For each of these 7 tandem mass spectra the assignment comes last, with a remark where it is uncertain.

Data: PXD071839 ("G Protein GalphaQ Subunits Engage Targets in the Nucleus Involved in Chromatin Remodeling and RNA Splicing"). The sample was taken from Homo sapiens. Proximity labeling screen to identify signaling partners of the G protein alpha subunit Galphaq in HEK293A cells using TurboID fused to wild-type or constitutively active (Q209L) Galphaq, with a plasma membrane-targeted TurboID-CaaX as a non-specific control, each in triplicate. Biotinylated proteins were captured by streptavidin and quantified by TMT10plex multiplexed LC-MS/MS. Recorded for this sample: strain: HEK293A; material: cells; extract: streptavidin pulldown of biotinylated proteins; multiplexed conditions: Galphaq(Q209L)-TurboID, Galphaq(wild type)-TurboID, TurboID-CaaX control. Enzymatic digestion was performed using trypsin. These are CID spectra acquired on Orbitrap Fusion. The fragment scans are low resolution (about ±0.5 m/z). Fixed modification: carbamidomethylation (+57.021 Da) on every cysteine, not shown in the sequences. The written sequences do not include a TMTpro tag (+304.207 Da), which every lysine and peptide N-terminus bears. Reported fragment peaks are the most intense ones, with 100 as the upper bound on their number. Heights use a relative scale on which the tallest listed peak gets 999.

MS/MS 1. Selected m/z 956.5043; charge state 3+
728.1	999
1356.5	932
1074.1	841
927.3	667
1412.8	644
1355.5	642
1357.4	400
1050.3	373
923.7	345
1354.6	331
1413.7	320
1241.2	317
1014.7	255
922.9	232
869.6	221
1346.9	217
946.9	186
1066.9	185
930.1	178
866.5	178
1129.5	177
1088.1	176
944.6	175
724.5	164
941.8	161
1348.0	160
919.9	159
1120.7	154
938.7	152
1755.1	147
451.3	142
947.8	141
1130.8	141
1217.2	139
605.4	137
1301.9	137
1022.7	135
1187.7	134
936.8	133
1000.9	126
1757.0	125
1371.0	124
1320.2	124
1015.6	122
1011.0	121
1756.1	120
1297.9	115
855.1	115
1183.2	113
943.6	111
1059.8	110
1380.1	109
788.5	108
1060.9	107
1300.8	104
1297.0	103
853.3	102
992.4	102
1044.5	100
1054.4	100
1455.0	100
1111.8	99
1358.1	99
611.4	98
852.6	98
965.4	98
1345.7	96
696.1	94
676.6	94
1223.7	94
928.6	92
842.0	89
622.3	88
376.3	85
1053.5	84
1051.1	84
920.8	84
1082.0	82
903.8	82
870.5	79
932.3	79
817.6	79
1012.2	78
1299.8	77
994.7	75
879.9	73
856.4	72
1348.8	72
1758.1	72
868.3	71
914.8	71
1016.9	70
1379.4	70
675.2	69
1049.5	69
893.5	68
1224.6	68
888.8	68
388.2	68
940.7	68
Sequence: EGMLMGVKPGEDASGPAEDLVR as its M+1 isotope - confident
Molecular formula: C110[13C]14H206N28[15N]4O40S2 | Theoretical neutral mass: 2865.4862 Da | Protein match: Rab11 family-interacting protein 1 (RAB11FIP1, Q6WKZ4) | Residues: 464-485
Annotated peaks: 728.1 [b8^2], 1074.1 [b16-H2O^2], 927.3 [b12^2], 1412.8 [y14], 1413.7 [y14 isotope], 1014.7 [y10], 869.6 [b11^2], 1346.9 [b21^2], 1066.9 [y18^2], 866.5 [b5], 1129.5 [y11], 1217.2 [y21^2], 1022.7 [b7], 1015.6 [y10 isotope], 1183.2 [b18^2], 943.6 [y9], 1455.0 [b8], 622.3 [b3], 994.7 [a7], 856.4 [y8]

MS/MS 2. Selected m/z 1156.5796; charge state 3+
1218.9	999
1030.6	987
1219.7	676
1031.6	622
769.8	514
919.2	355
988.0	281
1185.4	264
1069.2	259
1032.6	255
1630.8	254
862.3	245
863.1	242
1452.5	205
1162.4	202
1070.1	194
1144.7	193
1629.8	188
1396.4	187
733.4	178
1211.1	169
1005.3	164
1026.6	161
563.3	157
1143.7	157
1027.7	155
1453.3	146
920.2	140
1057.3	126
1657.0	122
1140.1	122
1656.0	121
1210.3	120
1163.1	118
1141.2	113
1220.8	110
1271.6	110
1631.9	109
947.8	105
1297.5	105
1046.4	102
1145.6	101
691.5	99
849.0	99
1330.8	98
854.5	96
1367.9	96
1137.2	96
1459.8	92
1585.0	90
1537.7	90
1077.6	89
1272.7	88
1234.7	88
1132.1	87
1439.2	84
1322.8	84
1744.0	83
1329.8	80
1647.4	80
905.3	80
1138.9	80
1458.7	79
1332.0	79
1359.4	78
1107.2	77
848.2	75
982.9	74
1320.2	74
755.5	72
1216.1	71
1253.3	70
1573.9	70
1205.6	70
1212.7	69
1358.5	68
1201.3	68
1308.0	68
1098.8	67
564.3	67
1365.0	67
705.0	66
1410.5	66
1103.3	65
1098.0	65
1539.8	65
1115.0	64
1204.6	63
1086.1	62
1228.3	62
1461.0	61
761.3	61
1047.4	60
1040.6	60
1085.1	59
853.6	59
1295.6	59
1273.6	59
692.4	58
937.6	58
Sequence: TTLAYGDMNHEWIGN[Deamidated]EWLPSLGLPQYR as its M+1 isotope - leaning / TTLAYGDMN[Deamidated]HEWIGNEWLPSLGLPQYR as its M+1 isotope - doubtful
Protein match: Liprin-alpha-1 (PPFIA1, Q13136) | Residues: 955-981
Annotated peaks (top candidate): 1218.9 [b18^2], 1030.6 [y9], 1031.6 [y9 isotope], 769.8 [b11^2], 919.2 [b13^2], 1630.8 [y14], 1162.4 [b17^2], 1396.4 [b22^2], 733.4 [y6], 1005.3 [b15^2], 1026.6 [b7], 563.3 [y4], 1143.7 [y10], 1210.3 [b18-H2O^2], 1271.6 [b9], 1631.9 [y14 isotope], 947.8 [b14^2], 691.5 [b4], 854.5 [b5], 1367.9 [b21^2], 1537.7 [b11], 1272.7 [b9 isotope], 1744.0 [y15], 1329.8 [y11], 1458.7 [y12], 1573.9 [y13], 1098.8 [y18^2], 564.3 [y4 isotope], 705.0 [b10^2], 692.4 [b4 isotope]

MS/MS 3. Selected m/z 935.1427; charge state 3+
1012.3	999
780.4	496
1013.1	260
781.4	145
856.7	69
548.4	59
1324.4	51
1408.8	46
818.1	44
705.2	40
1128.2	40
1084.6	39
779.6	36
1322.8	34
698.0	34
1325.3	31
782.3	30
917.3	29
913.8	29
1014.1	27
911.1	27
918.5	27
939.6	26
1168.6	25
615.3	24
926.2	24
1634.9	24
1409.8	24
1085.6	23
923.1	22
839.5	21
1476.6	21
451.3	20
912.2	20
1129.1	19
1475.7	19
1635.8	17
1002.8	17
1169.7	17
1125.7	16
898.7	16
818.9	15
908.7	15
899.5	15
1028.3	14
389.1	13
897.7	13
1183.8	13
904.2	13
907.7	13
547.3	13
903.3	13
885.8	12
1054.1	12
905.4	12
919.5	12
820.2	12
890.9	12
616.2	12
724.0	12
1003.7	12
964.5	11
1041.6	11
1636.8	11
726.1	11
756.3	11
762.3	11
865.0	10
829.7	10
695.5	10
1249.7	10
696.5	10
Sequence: CLSDPGPHPEPGEGEPFFPK as its M+1 isotope - fairly confident
Molecular formula: C115[13C]14H190N26[15N]4O37S | Theoretical neutral mass: 2801.3980 Da | Protein match: Sodium/hydrogen exchanger 1 (SLC9A1, P19634) | Residues: 794-813
Annotated peaks: 1012.3 [y16^2], 780.4 [b4], 781.4 [b4 isotope], 548.4 [y2], 1408.8 [y10], 818.1 [y12^2], 705.2 [y10^2], 1128.2 [b18^2], 698.0 [b10^2], 939.6 [y5], 1168.6 [b8], 926.2 [y14-H2O^2], 1634.9 [y12], 1409.8 [y10 isotope], 839.5 [b13^2], 451.3 [y1], 1635.8 [y12 isotope], 1169.7 [b8 isotope]

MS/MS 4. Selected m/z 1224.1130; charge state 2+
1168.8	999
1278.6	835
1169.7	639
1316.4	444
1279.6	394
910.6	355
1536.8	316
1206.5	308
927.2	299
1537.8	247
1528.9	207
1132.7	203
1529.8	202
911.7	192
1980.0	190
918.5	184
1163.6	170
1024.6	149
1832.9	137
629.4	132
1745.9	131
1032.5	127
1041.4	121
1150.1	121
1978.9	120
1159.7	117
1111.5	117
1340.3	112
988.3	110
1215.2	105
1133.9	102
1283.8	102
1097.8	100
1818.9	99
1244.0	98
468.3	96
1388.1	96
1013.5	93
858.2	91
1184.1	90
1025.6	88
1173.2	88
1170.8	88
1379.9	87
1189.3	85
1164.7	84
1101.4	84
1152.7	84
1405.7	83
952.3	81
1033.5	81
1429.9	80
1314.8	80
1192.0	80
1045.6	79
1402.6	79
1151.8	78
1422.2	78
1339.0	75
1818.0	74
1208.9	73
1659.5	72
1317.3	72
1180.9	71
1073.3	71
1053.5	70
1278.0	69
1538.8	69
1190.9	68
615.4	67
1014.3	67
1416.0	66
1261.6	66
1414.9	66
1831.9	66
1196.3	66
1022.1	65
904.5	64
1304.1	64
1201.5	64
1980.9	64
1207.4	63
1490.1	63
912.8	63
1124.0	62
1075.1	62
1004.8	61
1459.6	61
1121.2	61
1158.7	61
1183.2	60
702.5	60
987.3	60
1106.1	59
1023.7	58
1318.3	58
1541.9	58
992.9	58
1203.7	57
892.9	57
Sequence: YFSSENMDGSNPALNVLQR as its M+1 isotope - fairly confident / YFSSENMDGSN[Deamidated]PALNVLQR - doubtful
Molecular formula: C99[13C]7H165N27[15N]2O35S | Theoretical neutral mass: 2445.1919 Da | Protein match: E3 ubiquitin-protein ligase TRIP12 (TRIP12, Q14669) | Residues: 1104-1122
Annotated peaks (top candidate): 1168.8 [y11], 1278.6 [b8], 1169.7 [y11 isotope], 1279.6 [b8 isotope], 910.6 [y8], 1536.8 [b11], 1537.8 [b11 isotope], 1528.9 [y14], 1529.8 [y14 isotope], 911.7 [y8 isotope], 918.5 [b5], 1163.6 [b7], 1024.6 [y9], 629.4 [y5], 1032.5 [b6], 1978.9 [y18], 1283.8 [y12], 1818.9 [b14 isotope], 468.3 [b1], 1025.6 [y9 isotope], 1164.7 [b7 isotope], 1405.7 [b10-NH3], 1033.5 [b6 isotope], 1818.0 [b14], 615.4 [b2], 1416.0 [y13 isotope], 1261.6 [b8-NH3], 1414.9 [y13], 1831.9 [y17], 702.5 [b3]

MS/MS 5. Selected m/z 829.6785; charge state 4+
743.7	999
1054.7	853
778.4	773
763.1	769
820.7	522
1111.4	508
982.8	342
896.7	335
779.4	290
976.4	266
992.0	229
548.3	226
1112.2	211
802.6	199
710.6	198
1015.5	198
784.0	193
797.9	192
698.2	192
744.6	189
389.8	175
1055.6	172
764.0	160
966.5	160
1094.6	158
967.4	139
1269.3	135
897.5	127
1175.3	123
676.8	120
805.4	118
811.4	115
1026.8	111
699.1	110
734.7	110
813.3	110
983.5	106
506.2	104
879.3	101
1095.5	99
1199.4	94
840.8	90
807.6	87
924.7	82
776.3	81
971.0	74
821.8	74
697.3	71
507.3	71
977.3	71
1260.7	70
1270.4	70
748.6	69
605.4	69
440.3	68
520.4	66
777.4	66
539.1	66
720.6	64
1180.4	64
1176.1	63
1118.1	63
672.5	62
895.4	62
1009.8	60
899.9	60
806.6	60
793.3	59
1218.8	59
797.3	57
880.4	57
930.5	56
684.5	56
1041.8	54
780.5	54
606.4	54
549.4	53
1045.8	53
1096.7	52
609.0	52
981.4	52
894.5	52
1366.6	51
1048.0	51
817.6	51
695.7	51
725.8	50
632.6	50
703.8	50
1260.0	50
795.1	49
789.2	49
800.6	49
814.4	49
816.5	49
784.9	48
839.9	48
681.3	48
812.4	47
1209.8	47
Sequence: QSPPLPGREEEPGLGDSGIQSTPGSGHAPR as its M+1 isotope - confident
Molecular formula: C134[13C]7H225N41[15N]2O49 | Theoretical neutral mass: 3313.6612 Da | Protein match: Palmitoyltransferase ZDHHC5 (ZDHHC5, Q9C0B5) | Residues: 553-582
Annotated peaks: 1054.7 [b18^2], 778.4 [y8], 1111.4 [b19^2], 982.8 [b16^2], 779.4 [y8 isotope], 1015.5 [b28^3], 797.9 [y24^3], 389.8 [y8^2], 966.5 [y10], 1094.6 [y11], 1269.3 [b22^2], 1175.3 [b20^2], 811.4 [b12^2], 879.3 [y9], 1095.5 [y11 isotope], 924.7 [b6 or b15^2], 520.4 [b2], 1218.8 [b21^2], 880.4 [y9 isotope], 681.3 [y7]

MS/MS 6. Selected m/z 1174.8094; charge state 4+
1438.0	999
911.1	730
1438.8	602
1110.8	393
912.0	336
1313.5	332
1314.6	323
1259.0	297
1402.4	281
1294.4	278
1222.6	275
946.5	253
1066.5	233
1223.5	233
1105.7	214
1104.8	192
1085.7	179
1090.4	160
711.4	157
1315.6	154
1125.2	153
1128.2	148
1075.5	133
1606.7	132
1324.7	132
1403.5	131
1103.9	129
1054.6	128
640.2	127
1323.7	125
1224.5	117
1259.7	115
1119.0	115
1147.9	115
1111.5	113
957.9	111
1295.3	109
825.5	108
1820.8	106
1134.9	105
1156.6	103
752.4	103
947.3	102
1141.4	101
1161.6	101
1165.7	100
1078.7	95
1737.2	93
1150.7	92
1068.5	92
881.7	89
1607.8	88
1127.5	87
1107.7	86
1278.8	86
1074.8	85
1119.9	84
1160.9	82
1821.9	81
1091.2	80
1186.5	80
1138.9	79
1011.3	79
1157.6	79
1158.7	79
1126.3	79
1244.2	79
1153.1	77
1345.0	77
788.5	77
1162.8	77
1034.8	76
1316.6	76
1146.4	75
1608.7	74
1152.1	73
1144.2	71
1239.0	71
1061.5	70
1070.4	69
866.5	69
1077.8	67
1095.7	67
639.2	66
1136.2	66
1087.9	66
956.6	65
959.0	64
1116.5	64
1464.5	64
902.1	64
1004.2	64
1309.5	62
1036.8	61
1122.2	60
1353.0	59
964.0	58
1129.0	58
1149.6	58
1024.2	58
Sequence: KEPDAEPAEGEEEEAQPAATDAPN[Deamidated]GDLTPEMILSMMDR as its M+2 isotope - fairly confident
Molecular formula: C184[13C]14H315N45[15N]4O75S3 | Theoretical neutral mass: 4693.1854 Da | Protein match: Transcriptional repressor CTCF (CTCF, P49711) | Residues: 690-727
Annotated peaks: 1438.0 [b22^2], 911.1 [y16^2], 1110.8 [b15^2], 1402.4 [b21^2 or y26^2], 1294.4 [b19^2], 1222.6 [y10], 1223.5 [y10 isotope], 1090.4 [y20^2], 1054.6 [y19^2], 1323.7 [y11], 1820.8 [y16], 752.4 [y6], 1078.7 [b4], 1737.2 [b28^2], 881.7 [b11^2], 1278.8 [b6], 1821.9 [y16 isotope], 1345.0 [b20^2], 788.5 [b9^2], 866.5 [b2], 639.2 [y5], 1149.6 [b5]

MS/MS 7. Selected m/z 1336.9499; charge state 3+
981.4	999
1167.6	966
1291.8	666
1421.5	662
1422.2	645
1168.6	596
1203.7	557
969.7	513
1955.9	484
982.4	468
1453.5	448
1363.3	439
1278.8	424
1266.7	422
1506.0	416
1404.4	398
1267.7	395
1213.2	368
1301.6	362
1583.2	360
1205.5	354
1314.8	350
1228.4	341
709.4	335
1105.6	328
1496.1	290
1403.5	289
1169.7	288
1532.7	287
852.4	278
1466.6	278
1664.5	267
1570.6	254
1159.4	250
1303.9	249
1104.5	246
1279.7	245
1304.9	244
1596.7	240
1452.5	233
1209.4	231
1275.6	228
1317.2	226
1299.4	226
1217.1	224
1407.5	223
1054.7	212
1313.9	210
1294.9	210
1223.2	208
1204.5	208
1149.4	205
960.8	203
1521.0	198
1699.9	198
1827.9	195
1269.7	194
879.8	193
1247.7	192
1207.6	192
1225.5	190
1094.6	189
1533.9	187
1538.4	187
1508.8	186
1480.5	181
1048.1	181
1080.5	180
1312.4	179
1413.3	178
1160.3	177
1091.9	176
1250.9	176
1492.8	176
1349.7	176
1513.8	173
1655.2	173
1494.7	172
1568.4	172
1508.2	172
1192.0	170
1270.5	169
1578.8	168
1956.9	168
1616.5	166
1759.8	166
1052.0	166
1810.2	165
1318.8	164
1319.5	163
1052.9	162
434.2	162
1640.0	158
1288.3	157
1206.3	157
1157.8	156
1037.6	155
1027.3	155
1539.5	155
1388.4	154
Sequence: M[Oxidation]QEPGQIVETYTEEDPEGAMSVVSVETSDDGTTR as its M+1 isotope - leaning / MQEP[Oxidation]GQIVETYTEEDPEGAMSVVSVETSDDGTTR as its M+1 isotope - doubtful
Protein match: Catenin delta-1 (CTNND1, O60716) | Residues: 102-135
Annotated peaks (top candidate): 981.4 [y9], 1167.6 [y11], 1421.5 [b23^2], 1168.6 [y11 isotope], 1203.7 [b8], 969.7 [y19^2], 1955.9 [b14], 982.4 [y9 isotope], 1278.8 [b20^2], 1266.7 [y12], 1267.7 [y12 isotope], 1213.2 [b19^2], 709.4 [b3], 1403.5 [y26^2], 852.4 [y8], 1104.5 [b7], 1596.7 [b11], 1452.5 [y27^2 or y14], 1204.5 [b8 isotope], 1149.4 [y11-H2O or b17^2], 1269.7 [b20-H2O^2], 1080.5 [y10], 1578.8 [b26^2 or b11-H2O], 1956.9 [b14 isotope], 434.2 [y4], 1288.3 [y24^2]